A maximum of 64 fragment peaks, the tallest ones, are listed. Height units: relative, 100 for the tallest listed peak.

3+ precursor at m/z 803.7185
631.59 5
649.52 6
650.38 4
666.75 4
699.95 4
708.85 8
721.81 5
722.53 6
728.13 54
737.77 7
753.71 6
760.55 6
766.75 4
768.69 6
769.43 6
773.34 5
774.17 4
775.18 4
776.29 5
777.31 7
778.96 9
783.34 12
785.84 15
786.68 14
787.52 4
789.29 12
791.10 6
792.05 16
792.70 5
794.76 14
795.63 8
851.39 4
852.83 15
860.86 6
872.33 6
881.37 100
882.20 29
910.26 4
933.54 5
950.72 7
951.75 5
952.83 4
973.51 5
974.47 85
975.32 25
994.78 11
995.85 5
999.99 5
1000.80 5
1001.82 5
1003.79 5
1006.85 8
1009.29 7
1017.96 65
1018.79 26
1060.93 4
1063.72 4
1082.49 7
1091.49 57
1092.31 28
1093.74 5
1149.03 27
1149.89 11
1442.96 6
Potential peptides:
  IDFSWGDDAYHQETLENLKK - very likely
PTMs: none
Calculated mass: 2408.1285 Da
Intensity explained: 50%
Bond coverage: 6 of 19
Precursor neutral mass: 2408.134 Da
Order not shown by the fragments: I1-D2, S4-W5, D8-Q12, E13-K20
Interpreted peaks: y15²⁺ (881.37); y8 (974.47); y17²⁺ (1017.96); y18²⁺ (1091.49); y18³⁺ (728.13); y8 iso1 (975.32); y13-H2O²⁺ (785.84); y14²⁺ (852.83); y13²⁺ (794.76)

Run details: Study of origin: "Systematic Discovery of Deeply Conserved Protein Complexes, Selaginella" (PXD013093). Source species: Selaginella moellendorffii. Sample details: run type: fraction series; material: green tissue; extract: native protein extract, size exclusion chromatography; fraction: SEC fraction 26. Digestion of the proteins employed trypsin. What were the spectra measured on? Orbitrap Fusion Lumos. Expect fragment mass errors of up to 0.5 m/z.